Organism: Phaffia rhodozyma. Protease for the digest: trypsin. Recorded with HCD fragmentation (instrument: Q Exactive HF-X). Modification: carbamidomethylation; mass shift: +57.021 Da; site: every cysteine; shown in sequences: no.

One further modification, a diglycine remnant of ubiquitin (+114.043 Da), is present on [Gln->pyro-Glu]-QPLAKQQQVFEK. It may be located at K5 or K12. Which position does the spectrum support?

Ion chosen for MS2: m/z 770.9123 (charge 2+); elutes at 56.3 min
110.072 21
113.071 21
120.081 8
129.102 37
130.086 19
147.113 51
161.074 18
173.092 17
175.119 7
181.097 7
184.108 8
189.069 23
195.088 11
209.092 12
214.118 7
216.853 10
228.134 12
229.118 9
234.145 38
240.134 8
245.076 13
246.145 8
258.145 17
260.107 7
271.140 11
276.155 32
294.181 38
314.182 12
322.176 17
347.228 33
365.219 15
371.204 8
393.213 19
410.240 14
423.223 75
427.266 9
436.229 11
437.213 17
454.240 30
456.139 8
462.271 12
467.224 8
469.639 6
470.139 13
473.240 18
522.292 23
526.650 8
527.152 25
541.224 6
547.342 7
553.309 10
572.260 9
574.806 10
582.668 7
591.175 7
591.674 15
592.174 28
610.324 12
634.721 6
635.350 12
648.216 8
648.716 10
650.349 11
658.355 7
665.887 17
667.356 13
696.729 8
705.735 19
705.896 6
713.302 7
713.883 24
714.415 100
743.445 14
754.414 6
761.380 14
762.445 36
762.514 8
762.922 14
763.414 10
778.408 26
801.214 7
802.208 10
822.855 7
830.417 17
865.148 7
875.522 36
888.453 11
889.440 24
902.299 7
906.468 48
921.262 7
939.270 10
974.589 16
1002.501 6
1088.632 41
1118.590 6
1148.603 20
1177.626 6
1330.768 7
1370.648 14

Agreement with y1 at 147.113, y3 at 423.223 and y7 at 906.468 is found for K5 but not for K12. site: K5 | peptide: [Gln->pyro-Glu]-QPLAK[GG]QQQVFEK.

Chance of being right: 0.99
Assignments: 120.081 imm(F), 129.102 y1-H2O, 130.086 y1-NH3, 147.113 y1, 181.097 a2, 209.092 b2, 258.145 y2-H2O, 276.155 y2, 294.181 a3, 322.176 b3, 365.219 a4, 393.213 b4, 423.223 y3, 427.266 int. LAK[GG], 522.292 y4, 574.806 y8²⁺, 610.324 y9²⁺, 635.350 b5, 650.349 y5, 658.355 y10-NH3²⁺, 761.380 y6-NH3, 763.414 b6, 778.408 y6, 888.453 y7-H2O, 889.440 y7-NH3, 906.468 y7, 1002.501 b8-NH3, 1118.590 b9, 1148.603 y8